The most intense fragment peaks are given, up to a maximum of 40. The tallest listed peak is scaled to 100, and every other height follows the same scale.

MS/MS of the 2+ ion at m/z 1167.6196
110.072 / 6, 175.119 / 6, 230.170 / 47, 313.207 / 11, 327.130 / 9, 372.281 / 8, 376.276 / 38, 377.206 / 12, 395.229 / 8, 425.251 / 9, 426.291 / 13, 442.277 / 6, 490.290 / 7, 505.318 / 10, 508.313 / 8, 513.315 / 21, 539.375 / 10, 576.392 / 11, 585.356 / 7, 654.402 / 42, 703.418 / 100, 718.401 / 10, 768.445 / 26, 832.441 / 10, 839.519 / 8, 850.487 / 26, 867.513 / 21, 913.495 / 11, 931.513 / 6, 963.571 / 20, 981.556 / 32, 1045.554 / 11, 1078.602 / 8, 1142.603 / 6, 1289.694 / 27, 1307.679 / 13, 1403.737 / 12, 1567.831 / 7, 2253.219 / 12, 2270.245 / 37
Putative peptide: [+229.1629]-M[+15.9949]ILDNVNPNDLFPTEK[+229.1629]
Confidence in the match: 99%
Alternatives: none
Mods: a TMT 6/10/11-plex tag on the N-terminus, oxidation on M1 and a TMT 6/10/11-plex tag on K16; Error: -4.1 ppm; Explained intensity: 77%; Bonds covered: 13 of 15; Observed mass: 2333.225 Da; Residues the ladder does not order: L3-D4, P13-T14
Explained peaks: y4 703.418, whole tag 230.170, b4-CH4SO 654.402, y1 376.276, b7-CH4SO 981.556, y9 1289.694, b5-CH4SO 768.445, y5 850.487, b6-CH4SO 867.513, y6 963.571, b2-CH4SO 426.291, b10-CH4SO 1307.679, b1 377.206, y10 1403.737, b7 1045.554, b6-H2O 913.495, b3-CH4SO 539.375, b4 718.401, b5 832.441, y2 505.318, internal PND 327.130, y7 1078.602, b12-CH4SO 1567.831, b2 490.290, b6 931.513, b8 1142.603

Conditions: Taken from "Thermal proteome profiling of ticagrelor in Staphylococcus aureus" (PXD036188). Sample origin: Staphylococcus aureus. Conditions of this sample: tmt mix: ticagrelor doses and temperatures (2D thermal proteome profiling). enzyme=trypsin. MS used: Q Exactive.